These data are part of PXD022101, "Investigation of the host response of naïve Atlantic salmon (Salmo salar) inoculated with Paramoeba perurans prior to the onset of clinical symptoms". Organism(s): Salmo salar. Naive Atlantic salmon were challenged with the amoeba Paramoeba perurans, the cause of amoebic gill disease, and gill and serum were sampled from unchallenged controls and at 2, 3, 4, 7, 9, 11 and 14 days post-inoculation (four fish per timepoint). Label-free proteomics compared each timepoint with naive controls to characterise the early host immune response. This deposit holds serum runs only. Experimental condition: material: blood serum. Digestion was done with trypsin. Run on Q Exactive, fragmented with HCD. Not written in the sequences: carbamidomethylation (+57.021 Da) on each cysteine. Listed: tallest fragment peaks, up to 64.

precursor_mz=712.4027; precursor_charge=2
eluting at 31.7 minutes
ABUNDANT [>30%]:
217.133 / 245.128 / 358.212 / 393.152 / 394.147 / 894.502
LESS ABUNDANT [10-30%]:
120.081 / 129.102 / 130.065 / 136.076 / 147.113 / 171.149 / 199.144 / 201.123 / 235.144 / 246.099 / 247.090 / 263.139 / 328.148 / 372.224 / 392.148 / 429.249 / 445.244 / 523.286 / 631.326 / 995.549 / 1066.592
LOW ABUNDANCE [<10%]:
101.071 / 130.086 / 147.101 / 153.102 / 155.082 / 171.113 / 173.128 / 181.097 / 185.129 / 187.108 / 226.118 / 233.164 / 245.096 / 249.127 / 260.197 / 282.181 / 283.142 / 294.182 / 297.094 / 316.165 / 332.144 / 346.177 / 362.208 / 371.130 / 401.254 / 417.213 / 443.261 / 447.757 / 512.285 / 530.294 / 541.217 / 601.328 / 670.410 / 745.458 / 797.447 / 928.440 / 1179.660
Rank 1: PFIATPPVSAAPQK
Confidence in the match: very high
Close rivals: none found
Mods: none
Formula: C67H106N16O18
Calculated monoisotopic mass: 1422.7871 Da
Precursor mass error: +2.6 ppm
Intensity explained: 51%
Backbone bonds with an ion: 9 of 13
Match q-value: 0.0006
Measured neutral mass: 1422.791 Da
Peaks accounted for: 147.113 is y1, 372.224 is y3, 443.261 is y4, 601.328 is y6, 797.447 is y8, 894.502 is y9, 447.757 is y9++, 995.549 is y10, 1066.592 is y11, 1179.660 is y12, 245.128 is b2, 358.212 is b3, 429.249 is b4, 530.294 is b5, 129.102 is y1-H2O, 130.086 is y1-NH3, 512.285 is b5-H2O, 217.133 is a2, 401.254 is a4, 185.129 is int(IA), 187.108 is int(VS), 226.118 is int(PQ), 294.182 is int(PPV), 523.286 is int(PPVSAA), 101.071 is Imm-Q, 120.081 is Imm-F